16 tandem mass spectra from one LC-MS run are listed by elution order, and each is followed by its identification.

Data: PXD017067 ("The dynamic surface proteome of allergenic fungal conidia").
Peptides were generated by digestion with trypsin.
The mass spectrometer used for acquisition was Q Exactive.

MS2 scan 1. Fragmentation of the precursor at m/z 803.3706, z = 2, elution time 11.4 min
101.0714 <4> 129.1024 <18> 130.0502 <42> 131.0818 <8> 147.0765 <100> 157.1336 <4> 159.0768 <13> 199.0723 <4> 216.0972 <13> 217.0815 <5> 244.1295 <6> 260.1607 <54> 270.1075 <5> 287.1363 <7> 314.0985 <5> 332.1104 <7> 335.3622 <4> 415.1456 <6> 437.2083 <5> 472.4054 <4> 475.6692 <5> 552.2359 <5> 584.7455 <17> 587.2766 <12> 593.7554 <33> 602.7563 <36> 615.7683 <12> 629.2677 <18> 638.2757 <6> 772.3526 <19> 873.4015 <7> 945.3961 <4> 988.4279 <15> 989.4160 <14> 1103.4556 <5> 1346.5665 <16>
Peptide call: SAGAKGDGQTDDTAAIQ (very high)
Theoretical neutral mass: 1604.7278 Da; Source protein: Exo-beta-1,3-glucanase Exg0 (AFUA_1G14450, E9R226); Observed mass: 1604.727 Da
Peak identities:
y1 147.0765
y2 260.1607
b2 159.0768
b3 216.0972
b4 287.1363
b7 587.2766
b9 772.3526
b10 873.4015
b10^2 437.2083
b11 988.4279
b12 1103.4556
b12^2 552.2359
b13^2 602.7563
b14^2 638.2757
b15 1346.5665
y1-NH3 130.0502
b13-H2O^2 593.7554
b14-H2O^2 629.2677
a2 131.0818
int. TD-H2O 199.0723
int. TD 217.0815
int. TAA 244.1295
int. TDD-H2O 314.0985
int. TDD 332.1104
imm. Q 101.0714

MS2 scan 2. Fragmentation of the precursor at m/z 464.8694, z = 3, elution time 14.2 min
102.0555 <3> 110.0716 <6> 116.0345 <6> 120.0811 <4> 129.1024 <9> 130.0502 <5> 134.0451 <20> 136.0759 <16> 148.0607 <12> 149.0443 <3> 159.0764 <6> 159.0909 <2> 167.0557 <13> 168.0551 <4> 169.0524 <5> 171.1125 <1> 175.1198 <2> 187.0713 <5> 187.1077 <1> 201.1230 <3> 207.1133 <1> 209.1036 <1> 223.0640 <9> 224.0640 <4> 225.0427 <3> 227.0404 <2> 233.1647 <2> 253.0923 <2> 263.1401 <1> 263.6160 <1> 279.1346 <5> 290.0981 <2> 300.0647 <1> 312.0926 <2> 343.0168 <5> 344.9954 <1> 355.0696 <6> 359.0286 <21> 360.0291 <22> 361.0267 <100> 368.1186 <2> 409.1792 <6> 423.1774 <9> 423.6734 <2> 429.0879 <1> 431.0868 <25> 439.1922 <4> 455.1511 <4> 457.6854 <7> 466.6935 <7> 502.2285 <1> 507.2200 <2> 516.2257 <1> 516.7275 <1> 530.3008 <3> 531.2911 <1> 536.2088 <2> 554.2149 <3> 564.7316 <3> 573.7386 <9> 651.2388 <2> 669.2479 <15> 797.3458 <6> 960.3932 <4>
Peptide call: DAYKDDHSVDID (very high)
Theoretical neutral mass: 1391.5841 Da; Source protein: GPI anchored protein, putative (AFUB_066710, B0Y6F1); Observed mass: 1391.586 Da
Peak identities:
y1 134.0451
b2 187.0713
b7^2 423.1774
b8^2 466.6935
b9^2 516.2257
b10^2 573.7386
y1-H2O 116.0345
b8-H2O^2 457.6854
b9-H2O^2 507.2200
b10-H2O^2 564.7316
a2 159.0764
int. DDH 368.1186
int. DHSV 439.1922
int. DDHS 455.1511
imm. H 110.0716
imm. Y 136.0759
b9^2 13C 516.7275

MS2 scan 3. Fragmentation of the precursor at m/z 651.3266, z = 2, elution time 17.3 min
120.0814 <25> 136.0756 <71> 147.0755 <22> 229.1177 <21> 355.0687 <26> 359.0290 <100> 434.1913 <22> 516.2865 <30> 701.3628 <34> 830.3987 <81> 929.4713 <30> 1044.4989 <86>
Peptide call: GSIDVENANINR (high)
Theoretical neutral mass: 1300.6371 Da; Source protein: Neutral ceramidase (AFUA_1G06470, Q4WJC4); Observed mass: 1300.639 Da
Peak identities:
y4 516.2865
y6 701.3628
y7 830.3987
y8 929.4713
y9 1044.4989
int. ID 229.1177

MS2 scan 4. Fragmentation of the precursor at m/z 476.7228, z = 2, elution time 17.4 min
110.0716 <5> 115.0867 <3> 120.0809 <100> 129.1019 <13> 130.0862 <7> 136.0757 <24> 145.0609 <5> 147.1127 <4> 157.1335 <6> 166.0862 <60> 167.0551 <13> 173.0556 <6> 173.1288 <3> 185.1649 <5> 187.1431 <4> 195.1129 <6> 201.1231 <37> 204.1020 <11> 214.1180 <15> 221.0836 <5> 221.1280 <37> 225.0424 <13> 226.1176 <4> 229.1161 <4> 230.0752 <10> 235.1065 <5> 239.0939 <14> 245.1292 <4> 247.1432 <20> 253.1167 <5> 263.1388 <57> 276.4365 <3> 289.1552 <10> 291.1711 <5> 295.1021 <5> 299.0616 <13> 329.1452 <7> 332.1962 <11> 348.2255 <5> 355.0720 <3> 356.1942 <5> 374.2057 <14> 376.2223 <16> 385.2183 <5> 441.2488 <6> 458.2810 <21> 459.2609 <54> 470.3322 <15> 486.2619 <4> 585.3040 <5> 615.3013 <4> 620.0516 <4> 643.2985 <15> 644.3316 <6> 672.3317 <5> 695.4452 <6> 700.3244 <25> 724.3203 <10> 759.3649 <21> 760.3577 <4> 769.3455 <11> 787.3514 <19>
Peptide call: DIREEGSF (high)
Theoretical neutral mass: 951.4298 Da; Source protein: Probable beta-glucosidase L (bglL, Q4WGT3); Observed mass: 951.431 Da
Peak identities:
y1 166.0862
y2 253.1167
y6 724.3203
b2 229.1161
b3 385.2183
b5 643.2985
b6 700.3244
b7 787.3514
y2-H2O 235.1065
b7-H2O 769.3455
a2 201.1231
a5 615.3013
imm. F 120.0809

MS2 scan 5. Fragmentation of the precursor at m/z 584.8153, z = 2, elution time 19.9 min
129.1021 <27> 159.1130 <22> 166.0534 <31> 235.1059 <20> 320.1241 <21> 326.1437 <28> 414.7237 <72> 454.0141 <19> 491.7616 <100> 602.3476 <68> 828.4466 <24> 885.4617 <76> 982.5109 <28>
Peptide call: SVPGPEGVGLEK (high)
Theoretical neutral mass: 1167.6136 Da; Source protein: Serine peptidase, putative (AFUA_2G01250, Q4WIN2); Observed mass: 1167.616 Da
Peak identities:
y6 602.3476
y8 828.4466
y8^2 414.7237
y9 885.4617
y10 982.5109
y10^2 491.7616
y1-H2O 129.1021
a2 159.1130

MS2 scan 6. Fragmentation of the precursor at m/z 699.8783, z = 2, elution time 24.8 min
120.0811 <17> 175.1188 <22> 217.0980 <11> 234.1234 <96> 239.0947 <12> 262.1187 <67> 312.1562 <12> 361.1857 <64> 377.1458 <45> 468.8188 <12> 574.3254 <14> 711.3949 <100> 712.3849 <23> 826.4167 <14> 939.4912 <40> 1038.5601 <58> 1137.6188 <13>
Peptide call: NFVVIDHGQTLR (very high)
Theoretical neutral mass: 1397.7415 Da; Source protein: Tripeptidyl-peptidase sed3 (sed3, Q70GH4); Observed mass: 1397.742 Da
Peak identities:
y1 175.1188
y5 574.3254
y6 711.3949
y7 826.4167
y8 939.4912
y9 1038.5601
y10 1137.6188
b2 262.1187
b3 361.1857
a2 234.1234
imm. F 120.0811

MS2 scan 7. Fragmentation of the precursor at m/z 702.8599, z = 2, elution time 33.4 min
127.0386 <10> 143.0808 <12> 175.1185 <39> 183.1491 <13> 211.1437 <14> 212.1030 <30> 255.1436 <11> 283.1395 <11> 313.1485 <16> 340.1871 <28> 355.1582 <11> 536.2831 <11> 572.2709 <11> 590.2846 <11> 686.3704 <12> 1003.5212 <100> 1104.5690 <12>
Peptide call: AASATPQEIFVDR (high)
Theoretical neutral mass: 1403.7045 Da; Source protein: Cell wall protein phiA (phiA, B0Y004); Observed mass: 1403.705 Da
Peak identities:
y1 175.1185
y4 536.2831
y8 1003.5212
y9 1104.5690
b2 143.0808
b3-H2O 212.1030
b4-H2O 283.1395

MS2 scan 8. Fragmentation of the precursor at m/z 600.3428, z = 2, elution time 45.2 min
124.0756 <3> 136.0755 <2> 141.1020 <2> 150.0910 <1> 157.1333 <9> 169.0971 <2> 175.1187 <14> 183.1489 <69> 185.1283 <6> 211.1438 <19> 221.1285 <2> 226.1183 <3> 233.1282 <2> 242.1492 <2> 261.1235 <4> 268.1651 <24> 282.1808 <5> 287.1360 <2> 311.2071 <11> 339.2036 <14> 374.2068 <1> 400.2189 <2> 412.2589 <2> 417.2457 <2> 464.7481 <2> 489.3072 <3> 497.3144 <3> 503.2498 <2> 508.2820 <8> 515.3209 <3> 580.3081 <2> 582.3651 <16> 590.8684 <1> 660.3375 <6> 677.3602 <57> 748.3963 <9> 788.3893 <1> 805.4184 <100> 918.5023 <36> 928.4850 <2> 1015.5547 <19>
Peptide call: LAPLGAPYIER (very high)
Theoretical neutral mass: 1198.6710 Da; Observed mass: 1198.671 Da
Peak identities:
y1 175.1187
y3 417.2457
y4 580.3081
y5 677.3602
y6 748.3963
y7 805.4184
y8 918.5023
y9 1015.5547
y9^2 508.2820
b2 185.1283
b3 282.1808
y2-NH3 287.1360
y3-NH3 400.2189
y5-NH3 660.3375
y7-NH3 788.3893
a2 157.1333
int. AP-CO 141.1020
int. AP 169.0971
int. PL-CO 183.1489
int. PL 211.1438
int. GAP 226.1183
int. PY-CO 233.1282
int. LGA 242.1492
int. PY 261.1235
int. PLG 268.1651
int. APLG 339.2036
int. PYI 374.2068
int. PYIE 503.2498
imm. Y 136.0755

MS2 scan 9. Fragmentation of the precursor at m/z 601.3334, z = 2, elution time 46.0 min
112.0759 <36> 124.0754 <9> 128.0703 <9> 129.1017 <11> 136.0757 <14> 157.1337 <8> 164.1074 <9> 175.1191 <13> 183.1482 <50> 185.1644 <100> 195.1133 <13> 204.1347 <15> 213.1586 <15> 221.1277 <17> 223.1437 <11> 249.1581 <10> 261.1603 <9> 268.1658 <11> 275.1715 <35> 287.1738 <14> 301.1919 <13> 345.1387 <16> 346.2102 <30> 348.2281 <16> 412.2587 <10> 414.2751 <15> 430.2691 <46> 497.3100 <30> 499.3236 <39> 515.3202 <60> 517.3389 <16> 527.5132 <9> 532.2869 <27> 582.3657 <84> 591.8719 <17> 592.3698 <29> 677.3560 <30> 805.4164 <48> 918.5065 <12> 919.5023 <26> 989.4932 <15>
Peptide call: LVTDQLWAAGK (very high)
Theoretical neutral mass: 1200.6503 Da; Source protein: FAD-dependent oxygenase, putative (AFUA_3G00840, Q4WFW0); Observed mass: 1200.652 Da
Peak identities:
y2 204.1347
y3 275.1715
y4 346.2102
y5 532.2869
y9 989.4932
b2 213.1586
y1-H2O 129.1017
a2 185.1644
int. TDQ 345.1387

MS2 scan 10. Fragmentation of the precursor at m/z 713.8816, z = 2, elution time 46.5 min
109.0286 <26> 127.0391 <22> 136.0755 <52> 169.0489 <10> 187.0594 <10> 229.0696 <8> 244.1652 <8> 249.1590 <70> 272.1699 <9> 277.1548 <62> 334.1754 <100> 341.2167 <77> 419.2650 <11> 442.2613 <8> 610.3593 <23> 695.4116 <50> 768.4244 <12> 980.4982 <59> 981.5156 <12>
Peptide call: YLGLPDSAPATPPK (very high)
Theoretical neutral mass: 1425.7504 Da; Source protein: Probable beta-glucosidase L (bglL, Q4WGT3); Observed mass: 1425.749 Da
Peak identities:
y2 244.1652
y3 341.2167
y4 442.2613
y6 610.3593
y8 768.4244
y10 980.4982
b2 277.1548
b3 334.1754
a2 249.1590
imm. Y 136.0755

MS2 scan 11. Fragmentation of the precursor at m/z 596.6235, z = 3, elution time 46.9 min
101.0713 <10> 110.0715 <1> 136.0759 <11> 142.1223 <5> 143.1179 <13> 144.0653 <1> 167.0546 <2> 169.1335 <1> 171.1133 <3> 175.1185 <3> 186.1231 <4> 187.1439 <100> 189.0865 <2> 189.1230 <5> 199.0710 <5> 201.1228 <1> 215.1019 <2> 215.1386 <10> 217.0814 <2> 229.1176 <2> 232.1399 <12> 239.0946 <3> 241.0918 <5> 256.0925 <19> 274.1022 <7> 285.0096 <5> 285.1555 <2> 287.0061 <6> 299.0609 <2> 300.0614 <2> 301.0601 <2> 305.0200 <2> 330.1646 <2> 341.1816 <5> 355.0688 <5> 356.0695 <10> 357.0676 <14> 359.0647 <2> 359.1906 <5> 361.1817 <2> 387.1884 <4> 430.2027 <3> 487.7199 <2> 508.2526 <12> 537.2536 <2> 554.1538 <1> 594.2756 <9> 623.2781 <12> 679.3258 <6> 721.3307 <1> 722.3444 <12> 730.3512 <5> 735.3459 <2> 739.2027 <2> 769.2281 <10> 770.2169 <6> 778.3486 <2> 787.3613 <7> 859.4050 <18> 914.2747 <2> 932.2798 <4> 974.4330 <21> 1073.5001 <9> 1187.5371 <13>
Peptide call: TIDTGINVDHVDFEGR (very high)
Theoretical neutral mass: 1786.8486 Da; Source protein: Alkaline protease 2 (alp2, P87184); Observed mass: 1786.849 Da
Peak identities:
y1 175.1185
y2 232.1399
y3 361.1817
y4 508.2526
y5 623.2781
y6 722.3444
y7 859.4050
y7^2 430.2027
y8 974.4330
y8^2 487.7199
y9 1073.5001
y9^2 537.2536
y10 1187.5371
y10^2 594.2756
y12^2 679.3258
y14^2 787.3613
b2 215.1386
b3 330.1646
y13-NH3^2 721.3307
a2 187.1439
int. GI-CO 143.1179
int. GI 171.1133
int. DT-CO 189.0865
int. DT-H2O 199.0710
int. ID-CO 201.1228
int. VD 215.1019
int. DT 217.0814
int. ID 229.1176
int. DTG-H2O 256.0925
int. DTG 274.1022
int. GIN 285.1555
int. IDTG 387.1884
imm. H 110.0715

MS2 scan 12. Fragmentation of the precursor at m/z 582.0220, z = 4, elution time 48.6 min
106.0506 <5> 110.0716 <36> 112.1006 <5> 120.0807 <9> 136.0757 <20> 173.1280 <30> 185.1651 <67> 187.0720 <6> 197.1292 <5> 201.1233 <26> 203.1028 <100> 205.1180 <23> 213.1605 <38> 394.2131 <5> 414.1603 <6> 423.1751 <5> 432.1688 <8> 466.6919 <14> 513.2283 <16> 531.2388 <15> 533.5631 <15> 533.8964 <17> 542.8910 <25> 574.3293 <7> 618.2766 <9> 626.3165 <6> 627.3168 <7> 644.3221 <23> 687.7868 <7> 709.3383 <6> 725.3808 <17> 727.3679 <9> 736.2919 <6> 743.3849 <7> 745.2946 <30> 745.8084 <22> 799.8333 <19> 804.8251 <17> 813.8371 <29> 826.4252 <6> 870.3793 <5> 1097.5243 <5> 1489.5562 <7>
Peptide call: DAYKDDHSVDIDDHILQAAPS (very high)
Theoretical neutral mass: 2324.0557 Da; Source protein: GPI anchored protein, putative (AFUB_066710, B0Y6F1); Observed mass: 2324.059 Da
Peak identities:
y1 106.0506
y2 203.1028
b2 187.0720
b7^2 423.1751
b8^2 466.6919
b12^2 687.7868
b13^2 745.2946
b14^2 813.8371
b14^3 542.8910
b15^2 870.3793
b16^3 618.2766
b13-H2O^2 736.2919
b14-H2O^2 804.8251
imm. H 110.0716
imm. Y 136.0757

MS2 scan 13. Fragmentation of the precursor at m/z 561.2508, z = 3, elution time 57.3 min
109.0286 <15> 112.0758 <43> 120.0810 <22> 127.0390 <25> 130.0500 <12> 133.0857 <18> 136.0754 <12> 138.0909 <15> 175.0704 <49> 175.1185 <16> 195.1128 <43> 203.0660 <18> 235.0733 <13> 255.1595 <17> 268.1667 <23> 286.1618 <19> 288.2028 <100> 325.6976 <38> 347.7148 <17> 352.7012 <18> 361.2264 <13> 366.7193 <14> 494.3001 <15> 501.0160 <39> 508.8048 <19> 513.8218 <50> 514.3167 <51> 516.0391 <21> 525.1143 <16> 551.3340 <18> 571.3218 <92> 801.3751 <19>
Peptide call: DSPFSM[+15.9949]ISDDPADIR (high)
Theoretical neutral mass: 1680.7301 Da; Source protein: Laccase abr2 (abr2, E9RBR0); Observed mass: 1680.731 Da
Peak identities:
y1 175.1185
y2 288.2028
y5 571.3218
y5^2 286.1618
y7 801.3751
b2 203.0660
a2 175.0704
imm. F 120.0810

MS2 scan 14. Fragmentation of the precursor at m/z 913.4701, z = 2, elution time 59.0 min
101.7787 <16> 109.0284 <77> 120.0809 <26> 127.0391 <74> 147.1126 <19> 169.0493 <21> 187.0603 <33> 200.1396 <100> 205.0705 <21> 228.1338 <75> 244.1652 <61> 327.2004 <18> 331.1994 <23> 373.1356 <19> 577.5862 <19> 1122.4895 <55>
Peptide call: NIVAHEDDDLLFLSPK (high)
Theoretical neutral mass: 1824.9258 Da; Source protein: N-acetylglucosaminylphosphatidylinositol deacetylase (AFUA_8G00630, Q4WB08); Observed mass: 1824.926 Da
Peak identities:
y1 147.1126
y2 244.1652
y3 331.1994
b2 228.1338
b3 327.2004
b10 1122.4895
a2 200.1396
imm. F 120.0809

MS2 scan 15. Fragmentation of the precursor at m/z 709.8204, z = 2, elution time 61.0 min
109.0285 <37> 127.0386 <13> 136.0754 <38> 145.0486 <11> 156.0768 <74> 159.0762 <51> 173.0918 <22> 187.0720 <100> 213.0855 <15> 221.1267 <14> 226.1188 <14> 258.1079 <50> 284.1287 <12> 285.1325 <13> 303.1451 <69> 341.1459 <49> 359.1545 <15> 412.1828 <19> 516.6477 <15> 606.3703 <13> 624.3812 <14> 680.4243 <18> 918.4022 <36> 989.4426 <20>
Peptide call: DAATAAGGDWSIFH (very high)
Theoretical neutral mass: 1417.6262 Da; Source protein: Cell wall glucanase (Scw4), putative (AFUA_6G12380, Q4WLT6); Observed mass: 1417.626 Da
Peak identities:
y1 156.0768
y2 303.1451
y8 918.4022
y9 989.4426
b2 187.0720
b3 258.1079
b4 359.1545
y2-H2O 285.1325
b4-H2O 341.1459
b5-H2O 412.1828
a2 159.0762
int. AT 173.0918

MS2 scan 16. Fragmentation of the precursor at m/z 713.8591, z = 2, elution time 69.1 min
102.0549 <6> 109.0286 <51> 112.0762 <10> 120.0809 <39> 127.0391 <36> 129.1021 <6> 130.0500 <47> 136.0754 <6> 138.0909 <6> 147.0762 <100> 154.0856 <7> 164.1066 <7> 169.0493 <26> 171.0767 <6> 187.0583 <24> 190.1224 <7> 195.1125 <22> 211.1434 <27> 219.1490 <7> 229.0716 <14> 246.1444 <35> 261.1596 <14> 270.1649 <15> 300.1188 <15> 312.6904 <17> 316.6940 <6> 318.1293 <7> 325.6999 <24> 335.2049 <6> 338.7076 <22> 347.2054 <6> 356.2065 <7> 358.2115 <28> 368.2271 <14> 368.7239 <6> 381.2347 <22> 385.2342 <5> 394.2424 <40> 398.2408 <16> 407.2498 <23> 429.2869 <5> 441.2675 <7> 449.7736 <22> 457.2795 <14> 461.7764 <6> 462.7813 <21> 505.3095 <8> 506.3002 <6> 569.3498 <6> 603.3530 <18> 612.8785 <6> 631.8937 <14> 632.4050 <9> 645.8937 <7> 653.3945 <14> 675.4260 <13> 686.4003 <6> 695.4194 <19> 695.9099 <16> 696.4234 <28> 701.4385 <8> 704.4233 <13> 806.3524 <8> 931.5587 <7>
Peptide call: TSEIETYPLFVQ (high)
Theoretical neutral mass: 1425.7028 Da; Source protein: chitinase (AFUA_3G07160, A4D9F7); Observed mass: 1425.704 Da
Peak identities:
y1 147.0762
y2 246.1444
y4 506.3002
y5 603.3530
b3 318.1293
y1-NH3 130.0500
b2-H2O 171.0767
b3-H2O 300.1188
b7-H2O 806.3524
int. PLF 358.2115
int. PLFV 457.2795
imm. E 102.0549
imm. F 120.0809
imm. Y 136.0754